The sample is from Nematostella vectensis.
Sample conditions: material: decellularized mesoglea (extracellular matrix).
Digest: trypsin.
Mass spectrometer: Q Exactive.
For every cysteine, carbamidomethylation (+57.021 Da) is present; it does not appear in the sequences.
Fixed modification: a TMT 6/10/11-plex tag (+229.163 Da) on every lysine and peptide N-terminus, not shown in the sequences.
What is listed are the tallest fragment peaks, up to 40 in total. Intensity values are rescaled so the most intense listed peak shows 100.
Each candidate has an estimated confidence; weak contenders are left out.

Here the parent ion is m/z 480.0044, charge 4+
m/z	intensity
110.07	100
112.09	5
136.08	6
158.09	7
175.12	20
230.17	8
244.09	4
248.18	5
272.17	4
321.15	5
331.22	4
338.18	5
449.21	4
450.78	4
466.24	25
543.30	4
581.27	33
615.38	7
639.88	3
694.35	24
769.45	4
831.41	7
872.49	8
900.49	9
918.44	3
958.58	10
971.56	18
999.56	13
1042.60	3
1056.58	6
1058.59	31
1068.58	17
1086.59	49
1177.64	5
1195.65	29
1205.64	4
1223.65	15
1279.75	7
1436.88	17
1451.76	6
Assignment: TQRPGMVSHLDQYR
P(correct): 99%
Other possibilities: none found
Molecular formula: C79[13C]4H134N25[15N]O24S
Theoretical neutral mass: 1915.9890 Da
Explained intensity: 87%
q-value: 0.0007
Measured neutral mass: 1915.988 Da
Residues the ladder does not order: Q2-R3, P4-G5
Explained peaks: 110.07 (imm(H)), 112.09 (imm(R-NH3)), 136.08 (imm(Y)), 158.09 (y1-NH3), 175.12 (y1), 230.17 (tag ion), 244.09 (int(DQ)), 321.15 (y2-NH3), 331.22 (b1), 338.18 (y2), 449.21 (y3-NH3), 466.24 (y3), 581.27 (y4), 615.38 (b3), 694.35 (y5), 769.45 (b5), 831.41 (y6), 872.49 (a6), 900.49 (b6), 918.44 (y7), 971.56 (a7), 999.56 (b7), 1058.59 (a8), 1068.58 (b8-H2O), 1086.59 (b8), 1195.65 (a9), 1205.64 (b9-H2O), 1223.65 (b9), 1451.76 (b11)